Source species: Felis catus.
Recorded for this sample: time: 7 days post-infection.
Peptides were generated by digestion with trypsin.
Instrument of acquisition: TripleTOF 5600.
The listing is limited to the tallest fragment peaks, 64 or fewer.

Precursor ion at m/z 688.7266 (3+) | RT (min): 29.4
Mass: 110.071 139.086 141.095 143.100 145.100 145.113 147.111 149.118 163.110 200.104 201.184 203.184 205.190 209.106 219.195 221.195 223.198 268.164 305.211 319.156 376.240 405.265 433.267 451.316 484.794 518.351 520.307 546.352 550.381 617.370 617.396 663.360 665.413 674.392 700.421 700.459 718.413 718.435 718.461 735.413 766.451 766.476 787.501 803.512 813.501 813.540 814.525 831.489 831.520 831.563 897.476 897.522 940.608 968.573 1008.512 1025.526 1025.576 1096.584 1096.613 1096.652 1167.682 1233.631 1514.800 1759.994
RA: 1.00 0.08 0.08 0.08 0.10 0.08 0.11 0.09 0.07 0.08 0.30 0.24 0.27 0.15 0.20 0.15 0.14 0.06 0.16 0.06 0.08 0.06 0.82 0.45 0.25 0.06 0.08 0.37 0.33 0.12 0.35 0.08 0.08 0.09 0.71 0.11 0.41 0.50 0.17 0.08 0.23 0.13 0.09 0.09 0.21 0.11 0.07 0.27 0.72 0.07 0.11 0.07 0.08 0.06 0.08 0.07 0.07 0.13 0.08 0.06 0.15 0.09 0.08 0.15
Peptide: (+304.21)-QIATLHAQMTDVK(+304.21)
Probability correct: 99%
Close rivals: nothing close
Mods: an iTRAQ 8-plex tag on the N-terminus and an iTRAQ 8-plex tag on K13; Molecular formula: C76[13C]14H154N24[15N]2O26S; Monoisotopic mass: 2063.1659 Da; Precursor mass error: -3.8 ppm; Explained intensity: 58%; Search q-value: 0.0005; Source protein: Myosin-9 (MYH9, A0ABI7YXZ1); Position in protein: 1379-1391; Order not fixed by the main ion series: none
Interpreted peaks:
* 110.071 = immonium H
* 305.211 = intact tag
* 433.267 = b1
* 451.316 = y1
* 484.794 = b6++
* 518.351 = a2
* 520.307 = b7++
* 546.352 = b2
* 550.381 = y2
* 617.396 = b3
* 665.413 = y3
* 700.421 = b4-H2O
* 718.435 = b4
* 766.451 = y4
* 813.501 = b5-H2O
* 831.520 = b5
* 968.573 = b6
* 1008.512 = y6-NH3
* 1025.576 = y6
* 1096.584 = y7
* 1167.682 = b8
* 1233.631 = y8
* 1514.800 = b11